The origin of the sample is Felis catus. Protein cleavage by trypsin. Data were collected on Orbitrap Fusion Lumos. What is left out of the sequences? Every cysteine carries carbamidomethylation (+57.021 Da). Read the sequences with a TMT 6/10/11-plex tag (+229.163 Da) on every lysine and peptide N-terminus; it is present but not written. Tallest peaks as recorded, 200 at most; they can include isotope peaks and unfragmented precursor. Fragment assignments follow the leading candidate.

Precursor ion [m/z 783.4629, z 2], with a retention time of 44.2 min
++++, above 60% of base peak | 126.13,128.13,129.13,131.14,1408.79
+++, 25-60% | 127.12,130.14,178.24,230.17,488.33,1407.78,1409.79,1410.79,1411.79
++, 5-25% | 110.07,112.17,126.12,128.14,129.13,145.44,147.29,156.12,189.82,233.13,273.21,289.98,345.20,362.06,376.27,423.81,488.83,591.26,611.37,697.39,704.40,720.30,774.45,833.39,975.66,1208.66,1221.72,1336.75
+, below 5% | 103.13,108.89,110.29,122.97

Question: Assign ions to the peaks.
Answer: 376.27: y1 +K, 975.66: y4 +ELK, 488.33: y4²⁺, 1221.72: y6 +MD, 611.37: y6²⁺, 345.20: b1 +D, 591.26: b3 +MD, 720.30: b4 +E, 833.39: b5 +L, 774.45: prec-H2O²⁺, 230.17: tag ion, 126.12: tag reporter, 126.13: tag reporter, 127.12: tag reporter, 128.13: tag reporter, 128.14: tag reporter, 129.13: tag reporter, 129.13: tag reporter, 130.14: tag reporter, 131.14: tag reporter, 488.83: y4²⁺ 13C

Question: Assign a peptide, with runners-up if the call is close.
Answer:
1. DMDELKK, confident

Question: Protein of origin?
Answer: Sodium/potassium-transporting ATPase subunit alpha (ATP1A1, A0ABI8A2Q4), residues 61 to 67.

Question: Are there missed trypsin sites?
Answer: The sequence shows 1: after K6.